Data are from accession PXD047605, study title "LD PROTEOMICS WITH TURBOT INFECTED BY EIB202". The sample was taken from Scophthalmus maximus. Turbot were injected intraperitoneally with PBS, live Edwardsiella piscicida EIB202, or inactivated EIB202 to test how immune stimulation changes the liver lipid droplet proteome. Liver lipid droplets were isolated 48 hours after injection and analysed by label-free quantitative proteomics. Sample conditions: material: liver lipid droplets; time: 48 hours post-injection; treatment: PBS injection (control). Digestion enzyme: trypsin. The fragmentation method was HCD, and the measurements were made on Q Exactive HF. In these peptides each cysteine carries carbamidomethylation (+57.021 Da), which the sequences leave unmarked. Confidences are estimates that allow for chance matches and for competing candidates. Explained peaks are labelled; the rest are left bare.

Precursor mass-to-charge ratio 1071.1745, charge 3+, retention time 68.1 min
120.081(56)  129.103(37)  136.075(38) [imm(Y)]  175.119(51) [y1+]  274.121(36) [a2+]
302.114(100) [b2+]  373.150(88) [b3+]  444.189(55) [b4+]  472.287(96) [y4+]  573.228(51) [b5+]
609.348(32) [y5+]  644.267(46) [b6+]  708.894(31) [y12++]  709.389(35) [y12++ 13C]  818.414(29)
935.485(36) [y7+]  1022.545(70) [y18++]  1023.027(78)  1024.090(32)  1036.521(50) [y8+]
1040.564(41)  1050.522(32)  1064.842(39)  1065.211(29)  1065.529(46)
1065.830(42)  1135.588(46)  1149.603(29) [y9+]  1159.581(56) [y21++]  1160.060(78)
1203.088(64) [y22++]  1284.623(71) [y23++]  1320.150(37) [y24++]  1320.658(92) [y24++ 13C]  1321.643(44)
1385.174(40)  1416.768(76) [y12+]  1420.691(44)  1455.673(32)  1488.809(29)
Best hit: DWAAEAYSGGCPVNVM(+15.99)APGLLTYYHPSLR
Conf.: 0.99
Modified residues: oxidation on M16 | Theoretical neutral mass: 3210.4903 Da | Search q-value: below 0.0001